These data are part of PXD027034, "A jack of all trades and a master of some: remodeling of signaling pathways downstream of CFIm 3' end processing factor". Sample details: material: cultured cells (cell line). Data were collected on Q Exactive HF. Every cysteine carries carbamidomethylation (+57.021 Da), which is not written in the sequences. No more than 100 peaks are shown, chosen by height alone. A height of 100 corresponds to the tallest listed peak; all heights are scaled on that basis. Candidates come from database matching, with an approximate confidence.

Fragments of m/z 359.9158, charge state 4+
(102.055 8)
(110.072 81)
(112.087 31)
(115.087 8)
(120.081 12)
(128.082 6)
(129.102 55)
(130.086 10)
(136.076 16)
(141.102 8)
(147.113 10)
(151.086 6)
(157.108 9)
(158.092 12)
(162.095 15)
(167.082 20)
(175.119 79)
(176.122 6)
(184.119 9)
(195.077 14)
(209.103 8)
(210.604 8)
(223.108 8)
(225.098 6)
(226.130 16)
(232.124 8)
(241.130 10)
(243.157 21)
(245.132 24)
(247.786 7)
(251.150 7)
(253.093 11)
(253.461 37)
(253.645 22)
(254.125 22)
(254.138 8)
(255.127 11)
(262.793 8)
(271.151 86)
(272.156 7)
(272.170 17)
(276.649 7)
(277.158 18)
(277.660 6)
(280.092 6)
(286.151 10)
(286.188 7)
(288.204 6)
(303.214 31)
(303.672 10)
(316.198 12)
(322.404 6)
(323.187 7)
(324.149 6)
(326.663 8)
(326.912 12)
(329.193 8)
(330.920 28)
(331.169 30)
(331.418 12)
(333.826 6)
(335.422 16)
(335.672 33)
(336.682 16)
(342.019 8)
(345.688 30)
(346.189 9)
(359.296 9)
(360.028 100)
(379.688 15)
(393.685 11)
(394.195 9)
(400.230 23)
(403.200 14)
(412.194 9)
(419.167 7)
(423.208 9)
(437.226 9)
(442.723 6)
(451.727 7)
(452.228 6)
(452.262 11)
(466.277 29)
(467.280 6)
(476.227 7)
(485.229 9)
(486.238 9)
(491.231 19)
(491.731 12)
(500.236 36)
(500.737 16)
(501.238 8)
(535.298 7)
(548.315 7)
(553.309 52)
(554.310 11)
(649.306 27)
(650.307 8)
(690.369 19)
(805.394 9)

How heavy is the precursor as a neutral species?
A neutral mass of 1435.634 Da follows from (m/z − 1.00728) × 4.

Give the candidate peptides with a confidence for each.
RNPS[Phospho]PDHSYKR
Confidence: 0.99

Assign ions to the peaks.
[(110.072, "imm(H)"), (112.087, "imm(R-NH3)"), (157.108, "y_1-H2O"), (158.092, "y_1-NH3"), (175.119, "y_1"), (176.122, "y_1 isotope"), (225.098, "internal HS"), (243.157, "a_2"), (253.093, "internal DH"), (254.125, "b_2-NH3"), (271.151, "b_2"), (272.156, "b_2 isotope"), (277.158, "y_4²⁺"), (277.660, "y_4²⁺ isotope"), (286.188, "y_2-NH3"), (303.214, "y_2"), (335.422, "p-H3PO4⁴⁺"), (336.682, "y_5-H2O²⁺"), (345.688, "y_5²⁺"), (346.189, "y_5²⁺ isotope"), (393.685, "b_7-H3PO4²⁺"), (394.195, "y_6-H2O²⁺"), (403.200, "y_6²⁺"), (437.226, "b_4-H3PO4"), (442.723, "y_7-H2O²⁺"), (451.727, "y_7²⁺"), (452.228, "y_7²⁺ isotope"), (466.277, "y_3"), (467.280, "y_3 isotope"), (486.238, "y_8-H3PO4²⁺"), (535.298, "y_4-H2O"), (553.309, "y_4"), (554.310, "y_4 isotope"), (649.306, "b_6-H3PO4"), (650.307, "b_6-H3PO4 isotope"), (690.369, "y_5"), (805.394, "y_6")]

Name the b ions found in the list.
b2.